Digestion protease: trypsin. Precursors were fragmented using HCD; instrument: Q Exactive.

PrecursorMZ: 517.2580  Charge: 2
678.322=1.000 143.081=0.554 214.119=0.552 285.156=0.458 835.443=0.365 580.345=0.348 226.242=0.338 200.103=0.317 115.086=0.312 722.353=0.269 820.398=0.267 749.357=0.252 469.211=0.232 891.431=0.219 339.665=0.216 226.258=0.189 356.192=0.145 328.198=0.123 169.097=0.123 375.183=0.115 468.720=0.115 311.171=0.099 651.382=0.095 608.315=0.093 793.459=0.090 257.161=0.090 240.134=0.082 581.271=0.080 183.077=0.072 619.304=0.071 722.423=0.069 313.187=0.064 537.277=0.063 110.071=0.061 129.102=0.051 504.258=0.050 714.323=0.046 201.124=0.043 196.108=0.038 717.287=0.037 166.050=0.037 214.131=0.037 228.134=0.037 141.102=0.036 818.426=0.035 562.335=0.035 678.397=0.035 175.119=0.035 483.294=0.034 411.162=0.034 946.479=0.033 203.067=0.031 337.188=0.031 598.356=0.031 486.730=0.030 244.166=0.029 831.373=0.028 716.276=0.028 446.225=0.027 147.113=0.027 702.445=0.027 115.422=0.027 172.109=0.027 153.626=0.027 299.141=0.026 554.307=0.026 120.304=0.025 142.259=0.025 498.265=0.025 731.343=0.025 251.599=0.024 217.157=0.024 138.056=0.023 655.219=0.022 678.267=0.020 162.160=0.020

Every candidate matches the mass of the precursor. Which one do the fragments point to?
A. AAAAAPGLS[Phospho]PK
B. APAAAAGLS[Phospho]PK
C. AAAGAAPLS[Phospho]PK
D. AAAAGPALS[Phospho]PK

Pick A, AAAAAPGLS[Phospho]PK. b and y ions with a match: 15 for A, 7 for B, 8 for C and 11 for D.

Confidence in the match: 99%
Assignments: 678.322 -> y6+; 143.081 -> b2+; 214.119 -> b3+; 285.156 -> b4+; 580.345 -> y6-H3PO4+; 115.086 -> a2+; 820.398 -> y8+; 749.357 -> y7+; 891.431 -> y9+; 339.665 -> y6++; 356.192 -> b5+; 328.198 -> a5+; 169.097 -> internal AP; 375.183 -> y7++; 311.171 -> internal AAAP; 651.382 -> y7-H3PO4+; 793.459 -> y9-H3PO4+; 257.161 -> a4+; 240.134 -> internal AAP; 581.271 -> y5+; 722.423 -> y8-H3PO4+; 313.187 -> y3-H3PO4+; 129.102 -> y1-H2O+; 196.108 -> b3-H2O+; 141.102 -> internal AP-CO; 483.294 -> y5-H3PO4+; 411.162 -> y3+; 244.166 -> y2+; 446.225 -> y9++; 147.113 -> y1+; 731.343 -> y7-H2O+
Probably mixed in: AQINATFNR (2+), giving 175.119 -> y1+; 200.103 -> b2+; 498.265 -> b5+; 537.277 -> y4+; 608.315 -> y5+; 722.353 -> y6+; 835.443 -> y7+